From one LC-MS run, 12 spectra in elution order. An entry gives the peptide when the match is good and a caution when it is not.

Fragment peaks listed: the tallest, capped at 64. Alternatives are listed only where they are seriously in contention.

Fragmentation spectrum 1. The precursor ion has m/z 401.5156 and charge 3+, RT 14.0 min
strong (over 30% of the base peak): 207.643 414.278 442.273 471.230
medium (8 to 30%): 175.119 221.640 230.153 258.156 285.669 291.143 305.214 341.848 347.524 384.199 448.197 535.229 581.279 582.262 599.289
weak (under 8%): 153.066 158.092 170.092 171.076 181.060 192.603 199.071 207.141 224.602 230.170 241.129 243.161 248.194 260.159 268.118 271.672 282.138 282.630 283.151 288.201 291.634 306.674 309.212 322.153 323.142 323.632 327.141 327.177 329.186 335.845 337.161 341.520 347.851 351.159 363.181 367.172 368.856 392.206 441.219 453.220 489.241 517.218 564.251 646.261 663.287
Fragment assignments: 442.273 = b1, 414.278 = a1, 221.640 = b1^2, 305.214 = cleaved tag, 535.229 = y5-H3PO4, 175.119 = y1, 285.669 = b2^2, 258.156 = y2-CH4SO, 448.197 = y4-H3PO4, 158.092 = y1-NH3, 224.602 = y4-H3PO4^2, 392.206 = b5-H3PO4^2, 663.287 = y6-H3PO4, 322.153 = y2, 268.118 = y5-H3PO4^2, 329.186 = b3^2, 368.856 = precursor-H3PO4^3, 153.066 = y2-NH3^2
Peptide call: [TMTpro]-HQSGS[Phospho]M[Oxidation]R
Estimated confidence: highly likely, 95%
Organism: Homo sapiens

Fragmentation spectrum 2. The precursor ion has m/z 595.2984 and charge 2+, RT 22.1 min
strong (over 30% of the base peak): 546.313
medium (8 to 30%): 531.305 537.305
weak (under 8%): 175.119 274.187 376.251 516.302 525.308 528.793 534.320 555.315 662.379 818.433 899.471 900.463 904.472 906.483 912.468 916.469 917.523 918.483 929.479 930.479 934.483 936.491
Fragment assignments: 546.313 = precursor-H3PO4^2, 175.119 = y1, 274.187 = y2, 662.379 = b4, 818.433 = b6-H3PO4, 376.251 = b1, 534.320 = b3
Peptide call: [TMTpro]-ASAQSS[Phospho]VR
Estimated confidence: about even, 50%
Lower-ranked matches: [TMTpro]-ASAQS[Phospho]SVR [about even, 45%]
Organism: Homo sapiens

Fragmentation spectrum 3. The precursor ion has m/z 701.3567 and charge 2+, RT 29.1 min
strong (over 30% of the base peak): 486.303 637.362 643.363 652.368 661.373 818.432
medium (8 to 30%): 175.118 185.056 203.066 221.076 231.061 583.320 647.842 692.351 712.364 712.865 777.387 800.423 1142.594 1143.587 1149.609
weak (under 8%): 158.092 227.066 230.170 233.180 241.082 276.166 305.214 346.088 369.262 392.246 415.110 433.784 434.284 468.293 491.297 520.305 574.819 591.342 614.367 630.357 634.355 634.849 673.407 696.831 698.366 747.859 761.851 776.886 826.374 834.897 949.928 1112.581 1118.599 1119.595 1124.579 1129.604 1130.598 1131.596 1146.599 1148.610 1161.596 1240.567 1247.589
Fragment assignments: 652.368 = precursor-H3PO4^2, 486.303 = y4, 818.432 = b6-H3PO4, 175.118 = y1, 692.351 = precursor-H2O^2, 591.342 = b3, 520.305 = b2, 468.293 = y4-H2O, 392.246 = b1, 630.357 = b4-H2O, 158.092 = y1-NH3, 305.214 = cleaved tag, 276.166 = y2
Peptide call: [TMTpro]-SQAGST[Phospho]PLTR
Estimated confidence: more likely than not, 75%
Lower-ranked matches: [TMTpro]-SQAGS[Phospho]TPLTR [less likely, 20%]
Organism: Homo sapiens

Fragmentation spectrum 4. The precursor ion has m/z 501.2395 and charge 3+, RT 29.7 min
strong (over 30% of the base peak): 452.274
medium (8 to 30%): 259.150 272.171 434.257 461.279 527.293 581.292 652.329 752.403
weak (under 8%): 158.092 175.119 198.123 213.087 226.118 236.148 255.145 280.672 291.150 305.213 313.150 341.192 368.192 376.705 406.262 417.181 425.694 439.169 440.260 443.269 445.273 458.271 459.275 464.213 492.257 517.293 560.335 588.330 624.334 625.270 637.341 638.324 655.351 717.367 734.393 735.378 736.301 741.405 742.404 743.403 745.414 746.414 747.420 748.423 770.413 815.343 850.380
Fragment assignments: 272.171 = y2, 652.329 = b3, 434.257 = b1, 581.292 = b2, 752.403 = y7-H3PO4, 527.293 = y5-H3PO4, 226.118 = internal PQ, 517.293 = b2-CH4SO, 588.330 = b3-CH4SO, 850.380 = y7, 175.119 = y1, 624.334 = a3, 625.270 = y5, 655.351 = y6-H3PO4, 376.705 = y7-H3PO4^2, 305.213 = cleaved tag, 440.260 = y4-H3PO4, 736.301 = y6-NH3, 425.694 = y7^2, 198.123 = internal PQ-CO, 255.145 = y2-NH3, 341.192 = y3-H3PO4, 313.150 = internal PQS, 417.181 = y7-NH3^2, 406.262 = a1, 158.092 = y1-NH3, 439.169 = y3
Peptide call: [TMTpro]-EM[Oxidation]APQSVS[Phospho]PR
Estimated confidence: highly likely, 95%
Organism: Homo sapiens

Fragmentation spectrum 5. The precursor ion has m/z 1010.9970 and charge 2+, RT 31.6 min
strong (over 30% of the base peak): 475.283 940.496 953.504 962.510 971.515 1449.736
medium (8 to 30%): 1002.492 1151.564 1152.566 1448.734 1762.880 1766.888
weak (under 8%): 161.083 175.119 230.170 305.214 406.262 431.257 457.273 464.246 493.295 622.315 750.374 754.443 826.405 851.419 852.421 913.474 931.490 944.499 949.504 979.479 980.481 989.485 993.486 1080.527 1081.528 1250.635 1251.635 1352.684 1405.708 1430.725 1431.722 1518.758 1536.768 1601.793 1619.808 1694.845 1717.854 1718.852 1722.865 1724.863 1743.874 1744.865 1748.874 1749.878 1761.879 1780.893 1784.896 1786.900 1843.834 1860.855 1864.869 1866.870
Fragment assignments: 475.283 = b2-H3PO4, 1152.566 = b8-H2O, 1448.734 = y15, 1002.492 = precursor-NH3^2, 1151.564 = y12, 1081.528 = y11 isotope, 406.262 = b1, 852.421 = b5-H2O, 1080.527 = y11, 175.119 = y1, 851.419 = y9, 980.481 = y10 isotope, 305.214 = cleaved tag, 750.374 = y8, 979.479 = y10, 1250.635 = y13, 622.315 = y6, 464.246 = y4, 1430.725 = y15-H2O
Peptide call: [TMTpro]-TS[Phospho]PTVATQTGASATSTR
Estimated confidence: almost certain, 98%
Organism: Homo sapiens

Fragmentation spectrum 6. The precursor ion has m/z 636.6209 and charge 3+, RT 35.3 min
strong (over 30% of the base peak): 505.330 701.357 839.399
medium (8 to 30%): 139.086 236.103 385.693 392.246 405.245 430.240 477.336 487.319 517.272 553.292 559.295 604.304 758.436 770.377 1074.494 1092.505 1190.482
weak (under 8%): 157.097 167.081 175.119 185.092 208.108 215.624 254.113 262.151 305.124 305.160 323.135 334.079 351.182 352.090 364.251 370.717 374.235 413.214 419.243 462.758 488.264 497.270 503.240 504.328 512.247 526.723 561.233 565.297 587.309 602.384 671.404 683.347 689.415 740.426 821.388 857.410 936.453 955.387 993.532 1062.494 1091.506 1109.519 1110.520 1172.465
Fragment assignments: 505.330 = b2, 701.357 = y7, 392.246 = b1, 758.436 = b5-H3PO4, 430.240 = y4, 385.693 = y8-H3PO4^2, 604.304 = y6, 517.272 = y5, 487.319 = b2-H2O, 770.377 = y8-H3PO4, 477.336 = a2, 857.410 = y9-H3PO4, 351.182 = y7^2, 175.119 = y1, 167.081 = internal PS-H2O, 526.723 = y10^2, 157.097 = internal PS-CO, 689.415 = b4, 185.092 = internal PS, 352.090 = internal PSS[Phospho], 561.233 = y11-H3PO4^2, 413.214 = y4-NH3, 683.347 = y7-H2O, 671.404 = b4-H2O, 215.624 = y4^2, 955.387 = y9, 262.151 = y2, 1110.520 = b8-H3PO4 isotope, 602.384 = b3, 1109.519 = b8-H3PO4, 334.079 = internal PSS[Phospho]-H2O, 364.251 = a1
Peptide call: [TMTpro]-SLPSS[Phospho]PSS[Phospho]PSSPASR
Estimated confidence: almost certain, 98%
Organism: Homo sapiens

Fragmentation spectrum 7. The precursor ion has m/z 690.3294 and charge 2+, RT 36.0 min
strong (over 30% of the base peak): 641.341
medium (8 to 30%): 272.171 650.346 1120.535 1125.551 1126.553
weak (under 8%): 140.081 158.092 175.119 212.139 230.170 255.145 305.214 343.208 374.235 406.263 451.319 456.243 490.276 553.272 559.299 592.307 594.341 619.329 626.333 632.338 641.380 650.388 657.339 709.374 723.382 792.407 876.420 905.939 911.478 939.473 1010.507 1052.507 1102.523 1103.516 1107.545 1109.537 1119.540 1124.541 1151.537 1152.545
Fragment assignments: 641.341 = precursor-H3PO4^2, 272.171 = y2, 255.145 = y2-NH3, 1010.507 = b7-H3PO4, 175.119 = y1, 939.473 = b6-H3PO4, 490.276 = y4, 792.407 = b5-H3PO4, 406.263 = b1, 343.208 = y3, 723.382 = b4, 876.420 = y8-H3PO4, 594.341 = b3, 559.299 = y5-H3PO4, 305.214 = cleaved tag, 158.092 = y1-NH3
Peptide call: [TMTpro]-TSTES[Phospho]FAPR
Estimated confidence: almost certain, 99%
Organism: Homo sapiens

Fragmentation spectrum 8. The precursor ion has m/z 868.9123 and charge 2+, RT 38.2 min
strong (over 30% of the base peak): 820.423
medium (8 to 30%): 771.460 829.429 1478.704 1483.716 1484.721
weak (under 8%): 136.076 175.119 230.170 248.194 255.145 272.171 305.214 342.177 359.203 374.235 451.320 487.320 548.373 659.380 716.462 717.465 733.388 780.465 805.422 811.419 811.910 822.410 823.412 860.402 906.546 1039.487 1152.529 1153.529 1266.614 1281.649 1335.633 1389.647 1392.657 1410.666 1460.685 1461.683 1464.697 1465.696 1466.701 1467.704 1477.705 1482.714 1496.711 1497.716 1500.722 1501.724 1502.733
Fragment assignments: 255.145 = y2-NH3, 272.171 = y2, 359.203 = y3, 305.214 = cleaved tag, 175.119 = y1, 860.402 = precursor-NH3^2, 822.410 = y7, 136.076 = imm. Y, 342.177 = y3-NH3, 487.320 = b2-H3PO4, 1152.529 = y10
Peptide call: [TMTpro]-S[Phospho]LNSENSYVSPR
Estimated confidence: highly likely, 90%
Organism: Homo sapiens

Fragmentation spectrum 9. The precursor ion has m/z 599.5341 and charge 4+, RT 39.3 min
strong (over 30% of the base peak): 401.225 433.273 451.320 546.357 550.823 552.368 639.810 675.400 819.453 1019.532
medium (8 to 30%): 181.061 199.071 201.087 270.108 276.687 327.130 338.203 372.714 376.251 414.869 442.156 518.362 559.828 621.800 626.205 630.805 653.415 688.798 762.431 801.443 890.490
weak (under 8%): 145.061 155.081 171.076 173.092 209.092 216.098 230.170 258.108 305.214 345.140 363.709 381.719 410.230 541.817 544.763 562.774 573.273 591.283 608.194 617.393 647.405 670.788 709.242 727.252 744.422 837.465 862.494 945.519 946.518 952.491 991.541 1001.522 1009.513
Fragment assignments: 451.320 = y1, 546.357 = b3, 639.810 = y10-H3PO4^2, 552.368 = y2, 675.400 = b4, 819.453 = b6, 433.273 = b2, 1019.532 = b8, 890.490 = b7, 762.431 = b5, 653.415 = y3, 376.251 = b1, 201.087 = internal AE, 276.687 = y2^2, 518.362 = a3, 327.130 = internal PGDG, 442.156 = internal PGDGD, 270.108 = internal PGD, 801.443 = b6-H2O, 688.798 = y10^2, 155.081 = internal PG, 591.283 = y9-H3PO4^2, 145.061 = internal SG, 305.214 = cleaved tag, 345.140 = internal ESGA, 173.092 = internal AE-CO, 1009.513 = y7-H3PO4, 562.774 = y8-H3PO4^2, 952.491 = y6-H3PO4, 216.098 = internal SGA, 647.405 = a4, 862.494 = a7, 258.108 = internal GAE, 991.541 = a8, 1001.522 = b8-H2O, 744.422 = b5-H2O, 837.465 = y5-H3PO4
Peptide call: [TMTpro]-AGLESGAEPGDGDS[Phospho]DTTK[TMTpro]
Estimated confidence: almost certain, 99%
Organism: Homo sapiens

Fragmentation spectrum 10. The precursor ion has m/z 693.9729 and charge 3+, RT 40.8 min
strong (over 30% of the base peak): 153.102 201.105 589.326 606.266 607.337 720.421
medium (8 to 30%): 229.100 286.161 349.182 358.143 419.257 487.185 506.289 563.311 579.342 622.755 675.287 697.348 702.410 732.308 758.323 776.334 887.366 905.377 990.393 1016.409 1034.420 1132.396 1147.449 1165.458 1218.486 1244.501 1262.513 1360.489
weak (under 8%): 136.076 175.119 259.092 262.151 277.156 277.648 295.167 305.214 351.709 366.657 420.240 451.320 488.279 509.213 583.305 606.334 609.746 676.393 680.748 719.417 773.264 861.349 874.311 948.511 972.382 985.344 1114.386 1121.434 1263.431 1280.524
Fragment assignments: 720.421 = b4, 607.337 = b3, 606.266 = y5, 589.326 = b3-H2O, 201.105 = internal PM-CO, 358.143 = internal PME, 776.334 = y7-H3PO4, 1262.513 = y11-H3PO4, 1034.420 = y9-H3PO4, 229.100 = internal PM, 702.410 = b4-H2O, 506.289 = b2, 675.287 = y6-H3PO4, 579.342 = a3, 905.377 = y8-H3PO4, 419.257 = b1, 349.182 = y3, 1360.489 = y11, 487.185 = internal PMEE, 1165.458 = y10-H3PO4, 1132.396 = y9, 680.748 = y11^2, 1114.386 = y9-H2O, 985.344 = y8-H2O, 262.151 = y2, 175.119 = y1, 948.511 = b6, 874.311 = y7, 509.213 = y4, 305.214 = cleaved tag, 773.264 = y6, 488.279 = b2-H2O, 1263.431 = y10, 259.092 = internal EE
Peptide call: [TMTpro]-NSTLPMEETS[Phospho]PC[Carbamidomethyl]SSR
Estimated confidence: almost certain, 99%
Organism: Homo sapiens

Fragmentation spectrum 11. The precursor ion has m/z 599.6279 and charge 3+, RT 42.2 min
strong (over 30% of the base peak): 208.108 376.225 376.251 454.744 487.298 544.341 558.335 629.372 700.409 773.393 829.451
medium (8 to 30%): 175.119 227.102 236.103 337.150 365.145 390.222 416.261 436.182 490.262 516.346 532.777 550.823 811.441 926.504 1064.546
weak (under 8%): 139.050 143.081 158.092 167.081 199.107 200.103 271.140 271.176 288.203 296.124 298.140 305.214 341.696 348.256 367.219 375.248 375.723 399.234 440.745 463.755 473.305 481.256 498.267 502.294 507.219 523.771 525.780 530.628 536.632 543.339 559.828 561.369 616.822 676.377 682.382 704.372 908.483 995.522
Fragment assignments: 544.341 = b3, 700.409 = y7, 629.372 = y6, 376.251 = b1, 558.335 = y5, 829.451 = y8, 487.298 = y4, 773.393 = b5-H3PO4, 516.346 = a3, 811.441 = y8-H2O, 175.119 = y1, 227.102 = internal PE, 926.504 = y9, 416.261 = y3, 199.107 = internal PE-CO, 704.372 = b4, 463.755 = y9^2, 288.203 = y2, 348.256 = a1, 298.140 = internal PEA, 271.176 = y2-NH3, 995.522 = y10-H3PO4, 473.305 = b2, 305.214 = cleaved tag, 498.267 = y10-H3PO4^2, 158.092 = y1-NH3, 676.377 = a4, 200.103 = internal AQ, 271.140 = internal AAQ, 399.234 = y3-NH3, 143.081 = internal AA
Peptide call: [TMTpro]-APAC[Carbamidomethyl]S[Phospho]PEAAAAQLR
Estimated confidence: almost certain, 99%
Organism: Homo sapiens

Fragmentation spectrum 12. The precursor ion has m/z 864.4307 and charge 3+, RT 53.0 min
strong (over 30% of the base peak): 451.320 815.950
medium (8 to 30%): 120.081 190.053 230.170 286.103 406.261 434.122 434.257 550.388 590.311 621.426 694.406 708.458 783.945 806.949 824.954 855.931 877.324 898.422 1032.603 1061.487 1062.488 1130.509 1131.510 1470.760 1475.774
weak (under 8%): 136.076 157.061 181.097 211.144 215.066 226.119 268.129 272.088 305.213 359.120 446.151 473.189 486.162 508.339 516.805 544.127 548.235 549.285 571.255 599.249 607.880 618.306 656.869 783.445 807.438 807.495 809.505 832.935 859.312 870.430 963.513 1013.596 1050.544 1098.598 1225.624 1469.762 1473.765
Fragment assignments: 451.320 = y1, 550.388 = y2, 590.311 = b3-H3PO4, 708.458 = y4, 621.426 = y3, 1062.488 = b6 isotope, 898.422 = b5, 1061.487 = b6, 434.257 = b1, 1131.510 = b7-H2O isotope, 1130.509 = b7-H2O, 406.261 = a1, 120.081 = imm. F, 305.213 = cleaved tag, 1098.598 = y8, 136.076 = imm. Y, 870.430 = a5, 963.513 = b6-H3PO4, 1050.544 = b7-H3PO4, 809.505 = y5, 548.235 = internal PTFSD
Peptide call: [TMTpro]-ESS[Phospho]PLYSPTFSDSTSAVK[TMTpro]
Estimated confidence: highly likely, 85%
Lower-ranked matches: [TMTpro]-ES[Phospho]SPLYSPTFSDSTSAVK[TMTpro] [less likely, 15%]
Organism: Homo sapiens

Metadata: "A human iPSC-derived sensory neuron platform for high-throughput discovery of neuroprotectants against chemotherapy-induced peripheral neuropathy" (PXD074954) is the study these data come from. The sample comes from Homo sapiens. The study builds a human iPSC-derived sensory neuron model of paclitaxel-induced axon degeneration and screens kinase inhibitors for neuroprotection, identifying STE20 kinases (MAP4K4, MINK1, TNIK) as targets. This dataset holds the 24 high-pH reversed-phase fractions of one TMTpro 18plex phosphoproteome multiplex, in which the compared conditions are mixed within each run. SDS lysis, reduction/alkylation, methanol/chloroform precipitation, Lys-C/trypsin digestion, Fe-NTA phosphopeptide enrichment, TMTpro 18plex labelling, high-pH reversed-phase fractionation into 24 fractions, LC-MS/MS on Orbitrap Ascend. Recorded for this sample: run type: fraction series; extract: Fe-NTA phosphopeptide enrichment; fraction: 9. The proteins had been digested by trypsin. The instrument was Orbitrap Ascend, and the fragmentation method was HCD.